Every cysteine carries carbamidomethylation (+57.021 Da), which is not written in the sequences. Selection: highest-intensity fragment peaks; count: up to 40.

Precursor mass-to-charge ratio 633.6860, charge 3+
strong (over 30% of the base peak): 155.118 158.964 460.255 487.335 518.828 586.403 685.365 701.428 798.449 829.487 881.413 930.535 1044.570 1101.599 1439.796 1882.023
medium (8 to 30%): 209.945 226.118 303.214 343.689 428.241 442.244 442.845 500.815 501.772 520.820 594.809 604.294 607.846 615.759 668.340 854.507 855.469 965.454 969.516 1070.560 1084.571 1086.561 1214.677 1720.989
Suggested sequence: [Delta:H(2)C(2)]-KFASPQLGNTQDVALRK - 0.90
PTMs: an acetaldehyde adduct on the N-terminus
Theoretical neutral mass: 1898.0374 Da
Mass error: -0.6 ppm
Matched intensity: 63%
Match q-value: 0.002
Observed mass: 1898.036 Da
Peak annotations:
| m/z | ion |
|---|---|
| 155.118 | b1 |
| 226.118 | internal PQ |
| 303.214 | y2 |
| 428.241 | b8++ |
| 442.244 | b4-H2O |
| 460.255 | b4 |
| 487.335 | y4 |
| 586.403 | y5 |
| 607.846 | y11++ |
| 668.340 | b6-NH3 |
| 685.365 | b6 |
| 701.428 | y6 |
| 798.449 | b7 |
| 829.487 | y7 |
| 855.469 | b8 |
| 930.535 | y8 |
| 969.516 | b9 |
| 1044.570 | y9 |
| 1070.560 | b10 |
| 1084.571 | y10-NH3 |
| 1101.599 | y10 |
| 1214.677 | y11 |
| 1439.796 | y13 |

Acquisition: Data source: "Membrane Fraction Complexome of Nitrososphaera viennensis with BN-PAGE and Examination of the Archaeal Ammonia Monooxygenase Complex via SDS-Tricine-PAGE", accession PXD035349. Taxonomy: Nitrososphaera viennensis EN76. The digestion used trypsin. Instrument = Q Exactive HF. Processing: isotope clusters collapsed and converted to charge 1; other peaks left as measured.